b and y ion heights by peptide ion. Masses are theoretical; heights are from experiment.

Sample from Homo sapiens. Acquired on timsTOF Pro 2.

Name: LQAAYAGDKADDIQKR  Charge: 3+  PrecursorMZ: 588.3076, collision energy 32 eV
242.150	7 b2
544.357	33 y4
573.299	7 y10^2+
608.818	82 y11^2+
690.349	26 y12^2+
725.868	100 y13^2+
761.386	76 y14^2+
774.410	47 y6
845.448	40 y7
973.543	38 y8
1216.628	26 y11

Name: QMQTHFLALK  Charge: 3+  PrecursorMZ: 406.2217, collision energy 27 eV
331.234	100 y3
364.726	99 y6^2+
444.318	72 y4
489.213	70 b4
535.776	47 b9^2+
591.386	62 y5
626.271	33 b5
728.445	69 y6
829.493	65 y7
886.424	38 b7

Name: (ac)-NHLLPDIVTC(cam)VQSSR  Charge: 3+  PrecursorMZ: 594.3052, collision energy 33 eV
419.198	51 y7^2+
468.732	59 y8^2+
523.287	5 b9^2+
525.274	39 y9^2+
603.303	32 b10^2+
617.341	77 b5
732.367	60 b6
837.388	100 y7
845.452	36 b7
936.457	45 y8
1049.541	7 y9

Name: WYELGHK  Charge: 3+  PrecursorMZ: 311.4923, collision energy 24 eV
284.172	38 y2
341.193	51 y3
454.277	40 y4
479.193	31 b3
583.320	100 y5